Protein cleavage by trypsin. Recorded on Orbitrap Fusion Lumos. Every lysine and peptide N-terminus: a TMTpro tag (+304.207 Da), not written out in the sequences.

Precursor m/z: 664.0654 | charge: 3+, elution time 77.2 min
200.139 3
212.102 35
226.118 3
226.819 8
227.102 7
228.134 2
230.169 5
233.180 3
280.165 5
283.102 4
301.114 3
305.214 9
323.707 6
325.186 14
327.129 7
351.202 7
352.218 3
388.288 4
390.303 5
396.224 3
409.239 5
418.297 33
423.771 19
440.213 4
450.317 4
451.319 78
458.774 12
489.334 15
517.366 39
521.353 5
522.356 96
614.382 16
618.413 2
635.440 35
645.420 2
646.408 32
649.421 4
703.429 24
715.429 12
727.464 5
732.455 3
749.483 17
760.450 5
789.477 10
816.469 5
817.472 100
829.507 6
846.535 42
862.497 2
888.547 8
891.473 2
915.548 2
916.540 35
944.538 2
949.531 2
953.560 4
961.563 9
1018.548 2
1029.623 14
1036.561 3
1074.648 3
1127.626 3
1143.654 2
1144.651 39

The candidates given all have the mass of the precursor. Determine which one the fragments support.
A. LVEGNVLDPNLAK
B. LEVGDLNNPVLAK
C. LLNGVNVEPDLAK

Candidate A. Matched b and y ions: 16 for A, 6 for B and 7 for C.

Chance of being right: 99%
Interpreted peaks: 451.319: y1 +K; 522.356: y2 +A; 635.440: y3 +L; 749.483: y4 +N; 846.535: y5 +P; 423.771: y5^2; 961.563: y6 +D; 1074.648: y7 +L; 418.297: b1 +L; 517.366: b2 +V; 646.408: b3 +E; 703.429: b4 +G; 817.472: b5 +N; 916.540: b6 +V; 1029.623: b7 +L; 1144.651: b8 +D; 732.455: y4-NH3; 829.507: y5-NH3; 944.538: y6-NH3; 1127.626: b8-NH3; 390.303: a1; 618.413: a3; 789.477: a5; 888.547: a6; 200.139: internal NL-CO; 212.102: internal PN; 228.134: internal NL; 283.102: internal EGN-H2O; 301.114: internal EGN; 325.186: internal PNL; 327.129: internal DPN; 396.224: internal PNLA; 440.213: internal LDPN; 305.214: tag ion
Looks chimeric with: LAPEFSSPEIYK [z=3] - 489.334: b2; 614.382: y2; 715.429: b4; 727.464: y3; 862.497: b5; 949.531: b6; 953.560: y5; 1036.561: b7